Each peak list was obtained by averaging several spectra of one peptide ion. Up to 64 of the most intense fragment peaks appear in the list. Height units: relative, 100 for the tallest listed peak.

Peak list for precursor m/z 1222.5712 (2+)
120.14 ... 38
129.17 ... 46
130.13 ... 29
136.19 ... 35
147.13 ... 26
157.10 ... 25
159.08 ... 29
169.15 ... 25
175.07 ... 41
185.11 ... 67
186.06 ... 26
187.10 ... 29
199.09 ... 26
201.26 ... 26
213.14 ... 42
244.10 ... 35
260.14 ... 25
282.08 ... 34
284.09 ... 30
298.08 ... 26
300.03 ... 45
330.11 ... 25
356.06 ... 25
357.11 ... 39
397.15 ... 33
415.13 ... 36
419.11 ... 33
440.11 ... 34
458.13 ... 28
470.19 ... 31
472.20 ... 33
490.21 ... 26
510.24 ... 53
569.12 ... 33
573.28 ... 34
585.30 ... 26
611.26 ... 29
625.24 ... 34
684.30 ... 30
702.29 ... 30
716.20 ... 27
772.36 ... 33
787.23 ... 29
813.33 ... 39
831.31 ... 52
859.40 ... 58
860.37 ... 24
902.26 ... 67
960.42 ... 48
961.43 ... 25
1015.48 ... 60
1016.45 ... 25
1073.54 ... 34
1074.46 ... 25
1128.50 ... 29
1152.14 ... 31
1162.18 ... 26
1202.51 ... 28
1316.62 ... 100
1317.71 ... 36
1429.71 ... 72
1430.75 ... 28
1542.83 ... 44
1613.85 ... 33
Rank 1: DPSDGTEEALLNELTSFDSYLK
Reliability: 0.99
Modified residues: none | Molecular formula: C106H162N24O42 | Theoretical neutral mass: 2443.1278 Da | Share of listed intensity explained: 65% | Bond coverage: 19 of 21 | Order taken from the database: D1-P2, S19-Y20
Annotation:
y1	147.13
y2	260.14
y4	510.24
y5	625.24
y6	772.36
y7	859.40
y8	960.42
y9	1073.54
y10	1202.51
y11	1316.62
y12	1429.71
y13	1542.83
y14	1613.85
b2	213.14
b3	300.03
b4	415.13
b5	472.20
b6	573.28
b7	702.29
b8	831.31
b9	902.26
b11	1128.50
y1-H2O	129.17
b3-H2O	282.08
b4-H2O	397.15
b7-H2O	684.30
b8-H2O	813.33
a2	185.11
b10 or y18^2	1015.48
imm F	120.14
imm Y	136.19
y7 iso1	860.37
y8 iso1	961.43
y9 iso1	1074.46
y11 iso1	1317.71
y12 iso1	1430.75

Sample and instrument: Source organism: Zea mays. These are HCD spectra. Low-resolution MS/MS; allow 0.5 m/z on fragment masses.